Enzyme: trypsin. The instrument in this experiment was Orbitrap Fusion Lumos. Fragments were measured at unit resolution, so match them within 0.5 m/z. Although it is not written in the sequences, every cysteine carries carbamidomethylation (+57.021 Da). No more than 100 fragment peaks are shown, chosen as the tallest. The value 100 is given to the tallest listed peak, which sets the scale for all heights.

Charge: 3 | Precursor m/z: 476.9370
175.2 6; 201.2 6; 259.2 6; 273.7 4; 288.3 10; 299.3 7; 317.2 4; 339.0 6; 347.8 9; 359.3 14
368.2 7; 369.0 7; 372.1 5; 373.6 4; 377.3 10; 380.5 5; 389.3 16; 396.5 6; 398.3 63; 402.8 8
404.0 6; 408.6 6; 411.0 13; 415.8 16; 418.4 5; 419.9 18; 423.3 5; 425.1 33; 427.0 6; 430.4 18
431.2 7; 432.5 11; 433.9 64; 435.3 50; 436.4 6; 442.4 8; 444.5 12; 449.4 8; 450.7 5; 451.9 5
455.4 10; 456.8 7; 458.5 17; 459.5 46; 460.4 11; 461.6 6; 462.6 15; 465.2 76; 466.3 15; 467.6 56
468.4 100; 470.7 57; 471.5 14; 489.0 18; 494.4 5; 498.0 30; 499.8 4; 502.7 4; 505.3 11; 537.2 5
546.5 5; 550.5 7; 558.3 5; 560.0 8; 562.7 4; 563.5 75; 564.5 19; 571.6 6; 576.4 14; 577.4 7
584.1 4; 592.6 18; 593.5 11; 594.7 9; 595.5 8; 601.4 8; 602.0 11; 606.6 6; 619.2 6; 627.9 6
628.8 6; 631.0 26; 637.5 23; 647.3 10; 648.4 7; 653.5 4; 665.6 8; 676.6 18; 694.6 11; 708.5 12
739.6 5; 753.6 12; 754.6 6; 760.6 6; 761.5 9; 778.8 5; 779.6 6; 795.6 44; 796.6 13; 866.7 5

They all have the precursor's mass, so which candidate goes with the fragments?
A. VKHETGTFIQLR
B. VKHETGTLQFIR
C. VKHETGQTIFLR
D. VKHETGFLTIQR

Answer: B (VKHETGTLQFIR). b and y ions matched: 16 for A, 19 for B, 12 for C and 12 for D.

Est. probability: 0.99
Marked peaks: y(1) 175.2 | y(2) 288.3 | y(3) 435.3 | y(4) 563.5 | y(5) 676.6 | y(6)^2+ 389.3 | y(8)^2+ 468.4 | y(10)^2+ 601.4 | b(4) 494.4 | b(7) 753.6 | b(7)^2+ 377.3 | b(8) 866.7 | b(8)^2+ 433.9 | b(9)^2+ 498.0 | b(8)-H2O^2+ 425.1 | b(9)-H2O^2+ 489.0 | y(3) isotope 436.4 | y(4) isotope 564.5 | b(7) isotope 754.6